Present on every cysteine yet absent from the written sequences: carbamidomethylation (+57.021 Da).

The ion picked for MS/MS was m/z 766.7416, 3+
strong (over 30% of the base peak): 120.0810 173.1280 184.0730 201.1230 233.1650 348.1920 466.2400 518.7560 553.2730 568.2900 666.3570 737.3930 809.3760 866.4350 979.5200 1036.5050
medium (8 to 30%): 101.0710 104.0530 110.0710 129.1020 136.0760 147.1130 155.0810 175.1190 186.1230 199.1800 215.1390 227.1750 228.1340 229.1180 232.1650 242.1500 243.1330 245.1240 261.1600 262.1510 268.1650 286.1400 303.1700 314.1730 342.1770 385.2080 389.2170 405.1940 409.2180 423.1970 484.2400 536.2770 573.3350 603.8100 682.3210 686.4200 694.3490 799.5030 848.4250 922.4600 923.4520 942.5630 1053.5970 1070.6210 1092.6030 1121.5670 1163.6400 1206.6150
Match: IGHDLSADLNVALIEALSGFSR
Probability: 99%
Other contenders: none in contention
Modifications: none
Elemental formula: C101H164N28O33
Monoisotopic mass: 2297.2016 Da
From protein: Chaperone dnaJ (NCU00465, U9WH18)
Position in protein: 275-296
Protein's organism: Neurospora crassa
Observed mass: 2297.203 Da
Peak annotations: y1 175.12 | y2 262.15 | y3 409.22 | y4 466.24 | y5 553.27 | y6 666.36 | y7 737.39 | y8 866.44 | y9 979.52 | y10 1092.60 | y11 1163.64 | b4 423.20 | b5 536.28 | b7 694.35 | b8 809.38 | b8²⁺ 405.19 | b9 922.46 | b10 1036.51 | b10²⁺ 518.76 | b11²⁺ 568.29 | b12 1206.62 | b12²⁺ 603.81 | y2-NH3 245.12 | y8-H2O 848.43 | int(LS-CO) 173.13 | int(LI-CO) 199.18 | int(LS) 201.12 | int(IE-CO) 215.14 | int(LI) 227.18 | int(LN) 228.13 | int(DL) 229.12 | int(IE) 243.13 | int(IEA) 314.17 | immonium H 110.07 | immonium F 120.08

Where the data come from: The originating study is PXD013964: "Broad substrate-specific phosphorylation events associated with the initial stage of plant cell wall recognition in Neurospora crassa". Source organism: Neurospora crassa. Conditions of this sample: strain: FGSC 2489; genotype: wild type; medium: Vogel's salts, pre-grown on 2% sucrose; treatment: glucomannodextrins; dose: 2 mM; time: 2 minute. Proteolysis was carried out with trypsin. Tandem mass spectra were obtained on Q Exactive.